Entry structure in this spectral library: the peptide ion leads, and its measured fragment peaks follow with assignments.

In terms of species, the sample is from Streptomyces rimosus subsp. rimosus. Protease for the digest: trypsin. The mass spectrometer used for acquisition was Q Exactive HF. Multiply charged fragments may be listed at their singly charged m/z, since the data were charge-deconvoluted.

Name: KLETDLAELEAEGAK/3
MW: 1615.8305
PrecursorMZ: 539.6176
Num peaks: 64
120.0814 65
129.1028 52 y1-H2O+
133.0436 10
136.0761 23
143.1181 15
147.1133 21 y1+
155.0825 13
155.1185 40
157.1337 11
159.0914 16
169.1341 18
171.1131 15
175.1197 71
177.1029 30
183.1133 10
186.1240 13
187.1448 100
197.1292 26
201.0874 18
201.1236 13 y2-NH3+
203.1217 31
205.0989 15
209.1418 11
215.1400 42
231.1170 16
243.1339 13
254.1511 15
275.1717 45 y3+
288.1364 14
312.1825 12
342.1585 11
357.2162 17
386.2062 14 y4-H2O+
404.2155 21 y4+
425.2794 14
441.2278 14
460.2543 37
472.2901 52
475.2531 49 y5+
523.2672 13
559.3223 29
560.3220 48
586.2844 12 y6-H2O+
587.3038 64 b5+
604.2961 69 y6+
613.3736 11
674.3737 14
700.3909 52 b6+
717.3809 55 y7+
720.3472 16
728.3970 12
745.3994 11
746.4064 20
753.4263 17
761.3933 32
771.4287 34 b7+
828.4108 11 y8-H2O+
841.4823 12
846.4374 48
847.4507 60
862.4435 28
863.4474 71
894.4785 12
900.4711 34 b8+
Chance of being right: 99%

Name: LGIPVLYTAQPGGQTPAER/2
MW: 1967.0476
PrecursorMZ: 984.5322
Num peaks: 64
136.0762 2 Imm-Y
169.0976 2 PA internal
169.1340 12 PV-CO internal
171.1135 2 b2+
175.1196 8 y1+
191.0935 1
197.1292 17 PV internal
211.1436 1 IP internal
214.1560 2
215.1400 2
268.1657 3 GIP internal
272.1736 2
277.1556 1 LY internal
284.1978 3 b3+
310.2137 20 IPV internal
367.2353 8 GIPV internal
378.2052 1 LYT internal
381.2525 2 b4+
387.1995 3
431.2287 2
439.2669 3
445.2834 5
452.3251 6 a5+
455.2273 3 y4-NH3+
464.2884 2
472.2539 7 y4+
473.2772 9 PVLY internal
480.3199 12 b5+
530.3007 1
556.3170 3
565.4098 3 a6+
573.3015 3 y5+
574.3246 4 PVLYT internal
577.3028 2
593.4039 3 b6+
607.3239 2
615.3916 2
627.3534 4
643.3846 6
645.3665 3 PVLYTA internal
662.3884 4
744.4288 2
755.4114 2
773.4212 8
797.4576 1
815.3978 3 y8+
895.4296 4 y9-NH3+
912.4561 100 y9+
1023.4953 7 y10-NH3+
1040.5139 21 y10+
1111.5522 27 y11+
1195.5767 2 y12-NH3+
1212.6018 44 y12+
1357.6429 3 y13-H2O+
1375.6646 47 y13+
1456.7111 3
1470.7266 1 y14-H2O+
1488.7485 24 y14+
1515.7701 2
1587.8093 5 y15+
1666.8538 3 y16-H2O+
1684.8687 20 y16+
1903.9790 2
1950.9799 2
Chance of being right: 99%